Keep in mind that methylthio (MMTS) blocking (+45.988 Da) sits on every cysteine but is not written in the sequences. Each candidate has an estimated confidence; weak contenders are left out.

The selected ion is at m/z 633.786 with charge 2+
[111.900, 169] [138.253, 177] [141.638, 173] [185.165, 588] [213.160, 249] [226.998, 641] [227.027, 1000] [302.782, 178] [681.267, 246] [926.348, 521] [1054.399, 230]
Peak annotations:
* 185.165 = a2
* 213.160 = b2
* 681.267 = y5
* 926.348 = y7
* 1054.399 = y8
ID: VLQNMEQCQK [90%]
Explained intensity: 44%; Protein: Protein SAAL1 (SAAL1, Q96ER3); Position in protein: 359-368; Species: Homo sapiens; Order not shown by the fragments: V1-L2, N4-M5, E6-K10

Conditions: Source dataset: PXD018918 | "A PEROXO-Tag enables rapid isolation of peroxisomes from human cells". Organism of origin: Homo sapiens. The study introduces a peroxisome-targeted 3XHA epitope tag (PEROXO-Tag) and an anti-HA immunoprecipitation workflow for rapid isolation of peroxisomes from HEK293T cells, characterised by proteomics. Sample details: strain: HEK293T; material: whole-cell lysate; extract: none (whole-cell digest); pool: Control-PEROXO and HA-PEROXO cells combined, high pH fractionated. Proteins were proteolysed with trypsin. The instrument was Q Exactive HF-X.